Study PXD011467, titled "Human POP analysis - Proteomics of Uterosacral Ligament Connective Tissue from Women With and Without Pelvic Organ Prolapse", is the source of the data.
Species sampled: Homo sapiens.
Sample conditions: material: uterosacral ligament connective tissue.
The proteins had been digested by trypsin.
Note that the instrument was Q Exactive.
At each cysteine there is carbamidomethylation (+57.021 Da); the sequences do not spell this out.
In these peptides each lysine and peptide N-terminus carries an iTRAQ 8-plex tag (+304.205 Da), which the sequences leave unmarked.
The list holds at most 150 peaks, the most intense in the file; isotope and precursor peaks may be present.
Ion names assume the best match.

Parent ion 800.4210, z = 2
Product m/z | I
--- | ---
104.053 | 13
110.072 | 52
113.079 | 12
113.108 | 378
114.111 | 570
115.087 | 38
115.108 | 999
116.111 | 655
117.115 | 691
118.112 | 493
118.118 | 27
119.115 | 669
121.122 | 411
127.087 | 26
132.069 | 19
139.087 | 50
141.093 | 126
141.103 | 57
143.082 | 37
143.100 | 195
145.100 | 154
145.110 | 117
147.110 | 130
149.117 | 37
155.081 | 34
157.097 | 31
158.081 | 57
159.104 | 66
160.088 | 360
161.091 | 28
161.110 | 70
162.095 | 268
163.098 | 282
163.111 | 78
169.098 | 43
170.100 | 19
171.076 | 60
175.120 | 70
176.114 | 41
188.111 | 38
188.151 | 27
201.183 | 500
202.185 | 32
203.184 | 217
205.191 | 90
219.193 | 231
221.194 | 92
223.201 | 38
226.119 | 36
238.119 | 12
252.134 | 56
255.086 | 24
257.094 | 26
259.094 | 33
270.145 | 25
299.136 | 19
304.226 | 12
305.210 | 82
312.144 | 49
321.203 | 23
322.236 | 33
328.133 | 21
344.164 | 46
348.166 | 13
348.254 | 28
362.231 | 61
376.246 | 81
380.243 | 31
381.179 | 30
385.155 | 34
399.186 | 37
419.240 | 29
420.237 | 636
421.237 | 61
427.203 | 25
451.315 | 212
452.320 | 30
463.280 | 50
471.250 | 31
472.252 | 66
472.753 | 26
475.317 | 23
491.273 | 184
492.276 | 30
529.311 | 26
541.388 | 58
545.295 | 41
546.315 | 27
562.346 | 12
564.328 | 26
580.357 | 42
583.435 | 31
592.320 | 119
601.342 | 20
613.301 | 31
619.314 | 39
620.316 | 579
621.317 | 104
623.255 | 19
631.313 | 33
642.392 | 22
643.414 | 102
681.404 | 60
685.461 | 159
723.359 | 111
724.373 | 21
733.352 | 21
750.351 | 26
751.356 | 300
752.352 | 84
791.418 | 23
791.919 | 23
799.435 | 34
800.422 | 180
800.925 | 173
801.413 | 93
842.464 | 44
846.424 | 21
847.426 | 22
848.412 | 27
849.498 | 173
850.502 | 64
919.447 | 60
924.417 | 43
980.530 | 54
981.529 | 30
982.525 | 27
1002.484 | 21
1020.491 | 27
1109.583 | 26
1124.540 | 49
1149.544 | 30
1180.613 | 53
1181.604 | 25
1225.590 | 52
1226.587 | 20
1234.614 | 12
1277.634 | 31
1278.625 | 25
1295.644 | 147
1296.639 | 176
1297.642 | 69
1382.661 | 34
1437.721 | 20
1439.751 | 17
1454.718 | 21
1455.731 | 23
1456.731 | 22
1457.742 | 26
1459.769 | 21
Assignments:
y1 +K	451.315
y2 +E	580.357
y3 +T	681.404
y5 +PA	849.498
y6 +M	980.530
y7 +E	1109.583
y8 +A	1180.613
b1 +D	420.237
b2 +A	491.273
b3 +E	620.316
b4 +M	751.356
b5 +P	848.412
b6 +A	919.447
b7 +T	1020.491
b8 +E	1149.544
y2-H2O	562.346
b4-H2O	733.352
b7-H2O	1002.484
a2	463.280
a3	592.320
a4	723.359
parent-H2O 2+	791.418
parent 2+	800.422
int(PAT-H2O)	252.134
int(PAT)	270.145
int(PATE)	399.186
M immonium	104.053
cleaved tag	305.210
reporter ion	113.108
reporter ion	114.111
reporter ion	115.108
reporter ion	116.111
reporter ion	117.115
reporter ion	118.112
reporter ion	118.118
reporter ion	119.115
reporter ion	121.122
b1 isotope	421.237
y1 isotope	452.320
b2 isotope	492.276
b3 isotope	621.317
parent-H2O 2+ isotope	791.919
parent 2+ isotope	800.925
y5 isotope	850.502
y6 isotope	981.529
y6 2nd isotope	982.525
Sequences that fit:
1. DAEMPATEK	90%
Precursor error: -10.0 ppm; Share of listed intensity explained: 57%; Bonds covered: 8 of 8; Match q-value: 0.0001; Source protein: Filamin-A (FLNA, P21333); Position in protein: 25-33; Residues the ladder does not order: none